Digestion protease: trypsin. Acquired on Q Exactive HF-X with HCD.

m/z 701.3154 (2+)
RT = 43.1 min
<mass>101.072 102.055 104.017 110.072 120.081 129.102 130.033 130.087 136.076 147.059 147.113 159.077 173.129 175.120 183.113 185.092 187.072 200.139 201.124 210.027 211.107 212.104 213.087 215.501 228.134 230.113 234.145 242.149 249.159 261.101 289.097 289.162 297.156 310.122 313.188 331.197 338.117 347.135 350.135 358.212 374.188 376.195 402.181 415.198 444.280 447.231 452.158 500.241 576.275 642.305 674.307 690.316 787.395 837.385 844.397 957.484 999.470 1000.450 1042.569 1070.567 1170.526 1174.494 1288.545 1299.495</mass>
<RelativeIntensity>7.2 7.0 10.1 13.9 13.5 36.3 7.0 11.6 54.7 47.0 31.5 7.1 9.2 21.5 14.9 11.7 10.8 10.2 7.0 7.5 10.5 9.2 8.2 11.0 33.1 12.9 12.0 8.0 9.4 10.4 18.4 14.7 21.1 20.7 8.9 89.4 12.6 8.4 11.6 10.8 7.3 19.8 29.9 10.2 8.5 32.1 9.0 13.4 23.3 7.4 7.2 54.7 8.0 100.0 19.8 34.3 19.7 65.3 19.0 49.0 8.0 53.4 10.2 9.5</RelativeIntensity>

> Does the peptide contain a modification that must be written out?
Affirmative: propionamide on C3.

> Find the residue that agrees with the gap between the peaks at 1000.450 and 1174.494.
It works out to 174.044, which fits cysteine (C) with propionamide (residue mass 174.046).

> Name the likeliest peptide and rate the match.
1. INC(+71.04)YFNEASGGR (confidence 90%)

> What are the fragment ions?
imm(E) at 102.055; imm(F) at 120.081; imm(Y) at 136.076; internal AS at 159.077; y1 at 175.120; a2 at 200.139; b2-17 at 211.107; b2 at 228.134; internal NC(+71.04)-28 at 261.101; internal NC(+71.04) at 289.097; y3 at 289.162; internal C(+71.04)Y-28 at 310.122; internal C(+71.04)Y at 338.117; a3 at 374.188; y4 at 376.195; b3 at 402.181; y5 at 447.231; internal NC(+71.04)Y at 452.158; y6 at 576.275; y7 at 690.316; y8 at 837.385; y9 at 1000.450; y10 at 1174.494; y11 at 1288.545